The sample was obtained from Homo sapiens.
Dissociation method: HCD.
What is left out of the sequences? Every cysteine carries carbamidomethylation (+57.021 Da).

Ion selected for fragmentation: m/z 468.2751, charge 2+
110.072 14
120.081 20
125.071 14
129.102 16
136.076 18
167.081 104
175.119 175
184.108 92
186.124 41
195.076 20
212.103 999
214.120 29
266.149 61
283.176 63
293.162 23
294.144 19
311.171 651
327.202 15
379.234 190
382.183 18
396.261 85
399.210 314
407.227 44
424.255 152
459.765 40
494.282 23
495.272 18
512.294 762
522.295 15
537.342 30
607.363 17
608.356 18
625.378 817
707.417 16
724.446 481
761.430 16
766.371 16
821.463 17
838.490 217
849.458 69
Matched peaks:
- 175.12: y1+ +R
- 399.21: y3+ +SH
- 512.29: y4+ +I
- 625.38: y5+ +I
- 724.45: y6+ +V
- 838.49: y7+ +N
- 212.10: b2+ +PN
- 311.17: b3+ +V
- 424.26: b4+ +I
- 537.34: b5+ +I
- 761.43: b7+ +SH
- 382.18: y3-NH3+
- 494.28: y4-H2O+
- 495.27: y4-NH3+
- 607.36: y5-H2O+
- 608.36: y5-NH3+
- 707.42: y6-NH3+
- 821.46: y7-NH3+
- 195.08: b2-NH3+
- 293.16: b3-H2O+
- 294.14: b3-NH3+
- 407.23: b4-NH3+
- 184.11: a2+
- 283.18: a3+
- 396.26: a4+
- 459.77: precursor-NH3++
- 186.12: int. NV-CO
- 214.12: int. NV
- 327.20: int. NVI
- 110.07: Imm-H
Potential peptides: {"PNVIISHR": "secure, 99%"}
Theoretical neutral mass: 934.5348 Da
Matched intensity: 91%
Source protein: Transformation/transcription domain-associated protein (TRRAP, Q9Y4A5)
Position in protein: 999-1006
Species: Homo sapiens
Residues whose order the peaks leave open: S6-H7